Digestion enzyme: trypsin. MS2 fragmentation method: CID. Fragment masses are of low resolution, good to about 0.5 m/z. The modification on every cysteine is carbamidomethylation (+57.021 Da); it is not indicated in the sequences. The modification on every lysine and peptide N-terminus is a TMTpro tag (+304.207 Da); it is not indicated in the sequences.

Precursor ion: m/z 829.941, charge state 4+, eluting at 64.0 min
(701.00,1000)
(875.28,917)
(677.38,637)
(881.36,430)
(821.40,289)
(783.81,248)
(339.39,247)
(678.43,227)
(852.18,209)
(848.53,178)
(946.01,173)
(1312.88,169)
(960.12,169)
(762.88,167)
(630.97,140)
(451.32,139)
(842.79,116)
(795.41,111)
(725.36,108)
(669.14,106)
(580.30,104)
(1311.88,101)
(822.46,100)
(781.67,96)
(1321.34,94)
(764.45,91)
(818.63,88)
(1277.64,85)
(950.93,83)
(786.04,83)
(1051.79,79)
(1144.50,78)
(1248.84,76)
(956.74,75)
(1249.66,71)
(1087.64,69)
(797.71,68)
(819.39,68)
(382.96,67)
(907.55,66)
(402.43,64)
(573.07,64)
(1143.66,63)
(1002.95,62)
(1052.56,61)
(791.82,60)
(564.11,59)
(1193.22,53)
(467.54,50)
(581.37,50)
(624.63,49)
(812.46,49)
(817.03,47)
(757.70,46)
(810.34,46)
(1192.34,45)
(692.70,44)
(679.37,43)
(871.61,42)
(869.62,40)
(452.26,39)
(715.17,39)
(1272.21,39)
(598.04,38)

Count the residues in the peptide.
The peptide has 24 residues.

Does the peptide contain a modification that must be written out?
Yes, modified as follows: phosphorylation on S11.

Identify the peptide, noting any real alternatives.
RLEQTPVRDPS(+79.97)PEPDAPLLGSPEK
Match confidence: very likely
Other possibilities: RLEQT(+79.97)PVRDPSPEPDAPLLGSPEK [long shot]

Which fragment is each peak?
mz,ion
451.32,y1
580.30,y2
677.38,y3
339.39,y3(2+)
764.45,y4
821.40,y5
1193.22,y19(2+)
881.36,b12(2+)
1192.34,b18(2+)
795.41,b18(3+)
1248.84,b19(2+)
1277.64,b20(2+)
818.63,y13-H2O(2+)
783.81,b11-H3PO4(2+)
1311.88,b21-H2O(2+)
452.26,y1 M+1
581.37,y2 M+1
678.43,y3 M+1
822.46,y5 M+1

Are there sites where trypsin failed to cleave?
The enzyme failed to cut after R1 and R8, giving a count of 2.